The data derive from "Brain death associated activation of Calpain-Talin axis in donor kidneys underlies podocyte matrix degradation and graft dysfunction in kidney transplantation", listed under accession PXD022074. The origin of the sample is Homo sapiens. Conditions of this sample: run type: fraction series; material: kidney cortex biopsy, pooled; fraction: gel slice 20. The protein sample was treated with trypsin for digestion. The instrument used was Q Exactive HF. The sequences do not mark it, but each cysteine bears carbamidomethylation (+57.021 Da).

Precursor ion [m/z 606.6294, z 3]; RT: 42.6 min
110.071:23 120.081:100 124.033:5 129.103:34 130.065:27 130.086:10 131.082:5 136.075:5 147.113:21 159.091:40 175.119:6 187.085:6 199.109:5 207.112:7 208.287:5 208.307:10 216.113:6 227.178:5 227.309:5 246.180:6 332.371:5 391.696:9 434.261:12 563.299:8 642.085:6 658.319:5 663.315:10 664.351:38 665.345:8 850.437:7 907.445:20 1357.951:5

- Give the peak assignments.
  y1 +K at 147.113, y2 +V at 246.180, y4 +TS at 434.261, y5 +E at 563.299, y6 +T at 664.351, y7 +W at 850.437, y8 +G at 907.445, b6 at 663.315, y1-H2O at 129.103, y1-NH3 at 130.086, a2 at 207.112, immonium F at 120.081, immonium W at 159.091

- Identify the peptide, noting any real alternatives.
  FSKENGFTGWTETSVK [near certain, 99%]

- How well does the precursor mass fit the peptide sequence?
  Compared with the calculated m/z (606.6283), the error amounts to +1.8 ppm.

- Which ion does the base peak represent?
  At m/z 120.081 the ion is immonium F, which denotes the immonium ion of phenylalanine.

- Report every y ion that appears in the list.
  y1, y2, y4, y5, y6, y7 and y8.